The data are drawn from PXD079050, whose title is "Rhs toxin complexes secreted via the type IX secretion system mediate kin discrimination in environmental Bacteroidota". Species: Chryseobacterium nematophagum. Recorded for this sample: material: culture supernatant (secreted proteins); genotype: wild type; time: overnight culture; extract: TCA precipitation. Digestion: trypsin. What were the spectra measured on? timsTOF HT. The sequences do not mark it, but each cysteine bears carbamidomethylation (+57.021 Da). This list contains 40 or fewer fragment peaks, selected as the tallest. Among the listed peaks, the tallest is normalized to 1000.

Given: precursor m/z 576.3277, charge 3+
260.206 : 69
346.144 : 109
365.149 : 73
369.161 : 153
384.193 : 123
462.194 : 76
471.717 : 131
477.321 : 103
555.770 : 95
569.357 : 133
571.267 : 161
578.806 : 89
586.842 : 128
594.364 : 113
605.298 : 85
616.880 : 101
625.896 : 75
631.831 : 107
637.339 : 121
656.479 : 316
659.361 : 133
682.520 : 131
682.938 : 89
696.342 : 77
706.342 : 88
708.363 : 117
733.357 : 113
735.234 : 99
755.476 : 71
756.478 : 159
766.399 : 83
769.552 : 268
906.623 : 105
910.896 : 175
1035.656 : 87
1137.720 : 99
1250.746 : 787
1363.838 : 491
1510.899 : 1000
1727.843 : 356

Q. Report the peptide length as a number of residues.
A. 15 residues in total.

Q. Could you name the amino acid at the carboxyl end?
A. That is lysine (K).

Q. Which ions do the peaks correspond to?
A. 656.479 y6, 769.552 y7, 906.623 y8, 1035.656 y9, 1250.746 y11, 1363.838 y12, 1510.899 y13, 616.880 y11-H2O 2+, 346.144 b3-H2O, 477.321 internal HLLL

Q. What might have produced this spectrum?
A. SEFLNTEHLLLGIIK 99%

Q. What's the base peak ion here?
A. That's y13 at m/z 1510.899, in other words the last 13 residues (FLNTEHLLLGIIK), charge 1+.

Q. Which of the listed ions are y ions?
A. y6, y7, y8, y9, y11, y12 and y13.

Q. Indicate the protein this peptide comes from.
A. ATP-dependent Clp protease ATP-binding subunit (D1631_03040, A0A3M7LEQ3), residues 25 to 39.

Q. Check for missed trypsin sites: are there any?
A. It has none.